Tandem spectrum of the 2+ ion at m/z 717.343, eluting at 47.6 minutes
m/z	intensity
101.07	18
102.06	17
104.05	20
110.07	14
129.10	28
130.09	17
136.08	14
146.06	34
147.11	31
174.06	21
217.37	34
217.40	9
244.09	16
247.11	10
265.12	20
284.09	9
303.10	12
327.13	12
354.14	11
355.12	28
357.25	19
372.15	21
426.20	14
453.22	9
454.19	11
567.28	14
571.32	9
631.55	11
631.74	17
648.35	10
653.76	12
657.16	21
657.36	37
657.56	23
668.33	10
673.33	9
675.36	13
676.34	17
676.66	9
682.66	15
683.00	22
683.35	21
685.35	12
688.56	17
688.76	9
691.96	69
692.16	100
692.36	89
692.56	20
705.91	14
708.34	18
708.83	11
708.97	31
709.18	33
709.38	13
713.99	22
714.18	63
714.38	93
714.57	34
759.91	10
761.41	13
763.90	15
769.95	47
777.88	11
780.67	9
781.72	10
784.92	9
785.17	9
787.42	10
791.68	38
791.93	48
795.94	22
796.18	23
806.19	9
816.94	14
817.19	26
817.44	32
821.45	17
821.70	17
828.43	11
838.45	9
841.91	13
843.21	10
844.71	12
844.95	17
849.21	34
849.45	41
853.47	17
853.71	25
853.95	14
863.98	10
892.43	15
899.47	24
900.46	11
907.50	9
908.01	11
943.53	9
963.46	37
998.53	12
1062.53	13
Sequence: QDGAVAMEM(ox)QPLK (60%) / QDGAVAM(ox)EMQPLK (40%)
Positional isomers that this scan does not fully resolve.
Source protein: Calcium-transporting ATPase (Atp2b3, Q0VF55); Species: Mus musculus
Identified fragments for the leading candidate: 101.07 is a1, 102.06 is immonium E, 104.05 is immonium M, 129.10 is y1-H2O, 130.09 is y1-NH3, 147.11 is y1, 244.09 is b2, 284.09 is b3-NH3, 354.14 is b4-H2O, 355.12 is b4-NH3, 357.25 is y3, 372.15 is b4, 453.22 is b5-H2O, 454.19 is b5-NH3, 567.28 is y10(2+), 708.34 is precursor-H2O(2+), 708.83 is precursor-NH3(2+), 828.43 is y7-CH4SO, 892.43 is y7, 899.47 is y8-CH4SO, 963.46 is y8, 998.53 is y9-CH4SO, 1062.53 is y9

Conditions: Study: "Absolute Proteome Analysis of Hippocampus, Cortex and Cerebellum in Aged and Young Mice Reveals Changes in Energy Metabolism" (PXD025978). Origin (species): Mus musculus. Conditions of this sample: strain: C57BL/10J; extract: SDS lysate, MED FASP LysC and trypsin digest. For digestion, trypsin was used. The mass spectrometer used was Q Exactive HF, with HCD as the fragmentation method.